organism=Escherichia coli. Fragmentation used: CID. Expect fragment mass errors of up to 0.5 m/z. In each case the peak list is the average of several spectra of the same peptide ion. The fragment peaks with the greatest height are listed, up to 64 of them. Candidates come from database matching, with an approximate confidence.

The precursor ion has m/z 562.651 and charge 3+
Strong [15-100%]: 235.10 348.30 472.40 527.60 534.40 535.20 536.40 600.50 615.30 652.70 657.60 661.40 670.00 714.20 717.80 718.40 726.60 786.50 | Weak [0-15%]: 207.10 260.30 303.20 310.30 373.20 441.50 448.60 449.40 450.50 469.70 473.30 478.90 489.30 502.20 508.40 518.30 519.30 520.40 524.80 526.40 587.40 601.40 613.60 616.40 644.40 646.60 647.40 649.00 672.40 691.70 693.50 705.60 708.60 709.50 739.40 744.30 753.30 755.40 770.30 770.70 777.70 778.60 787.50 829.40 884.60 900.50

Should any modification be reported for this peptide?
Modifications to report: none.

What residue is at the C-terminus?
Lysine (K).

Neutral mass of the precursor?
Taking the proton mass 1.00728 off the m/z and then multiplying by 3 gives 1684.931 Da.

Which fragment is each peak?
207.10 = a2; 235.10 = b2; 260.30 = y2; 348.30 = b3; 373.20 = y3; 472.40 = y4; 502.20 = b5; 536.40 = y9++; 587.40 = a6; 600.50 = y5; 601.40 = y5 M+1; 615.30 = b6; 616.40 = b6 M+1; 657.60 = b12++; 670.00 = y12++; 672.40 = b7; 714.20 = b13++; 726.60 = y13++; 770.70 = b14++; 786.50 = y6 or b8

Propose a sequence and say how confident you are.
YALPGIGNNWQVILK (very high)

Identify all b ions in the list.
b2, b3, b5, b6, b7, b12, b13 and b14.